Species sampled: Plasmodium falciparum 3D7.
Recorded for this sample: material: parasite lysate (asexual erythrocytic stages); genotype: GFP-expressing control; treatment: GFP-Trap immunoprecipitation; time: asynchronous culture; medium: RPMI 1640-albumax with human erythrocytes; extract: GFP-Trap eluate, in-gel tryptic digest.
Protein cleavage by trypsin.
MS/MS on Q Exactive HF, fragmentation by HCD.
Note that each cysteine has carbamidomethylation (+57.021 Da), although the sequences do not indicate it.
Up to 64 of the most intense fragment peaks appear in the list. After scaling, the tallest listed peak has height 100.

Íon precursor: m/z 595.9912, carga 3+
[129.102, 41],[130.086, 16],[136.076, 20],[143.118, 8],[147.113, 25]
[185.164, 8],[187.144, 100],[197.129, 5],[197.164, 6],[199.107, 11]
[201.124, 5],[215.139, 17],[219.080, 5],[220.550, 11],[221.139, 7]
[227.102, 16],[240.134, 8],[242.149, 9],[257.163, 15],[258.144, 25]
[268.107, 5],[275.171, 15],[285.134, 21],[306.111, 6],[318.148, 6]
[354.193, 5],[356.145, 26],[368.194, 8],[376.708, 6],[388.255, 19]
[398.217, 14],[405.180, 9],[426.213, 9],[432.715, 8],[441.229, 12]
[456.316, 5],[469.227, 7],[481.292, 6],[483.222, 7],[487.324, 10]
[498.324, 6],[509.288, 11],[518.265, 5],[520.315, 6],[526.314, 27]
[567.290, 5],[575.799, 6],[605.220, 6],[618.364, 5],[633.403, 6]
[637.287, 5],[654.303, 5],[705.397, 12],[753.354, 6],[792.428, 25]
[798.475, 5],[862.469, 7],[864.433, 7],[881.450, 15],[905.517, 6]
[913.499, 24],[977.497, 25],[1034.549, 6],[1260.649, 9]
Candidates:
#1 KLFHPEEISSMVLQK (prob. 99%)
Mods: none; Formula: C81H132N20O23S; Calculated mass: 1784.9495 Da; Intensity explained: 49%; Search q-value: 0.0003; Precursor neutral mass: 1784.952 Da; Order not fixed by the main ion series: K1-H4, P5-E6
Annotation:
129.102	y1-18
526.314	b4
356.145	internal PEE
147.113	y1
258.144	y2-17
792.428	y7
388.255	y3
130.086	y1-17
275.171	y2
257.163	y2-18
881.450	b7
398.217	internal LFH
705.397	y6
441.229	b7^2+
509.288	b4-17
487.324	y4
1260.649	y11
405.180	internal SSMV
368.194	b6-17^2+
432.715	b7-17^2+
469.227	internal PEEI
318.148	internal SMV
306.111	internal SSM
376.708	b6^2+
1034.549	y9
575.799	b10-18^2+
905.517	y8
618.364	y5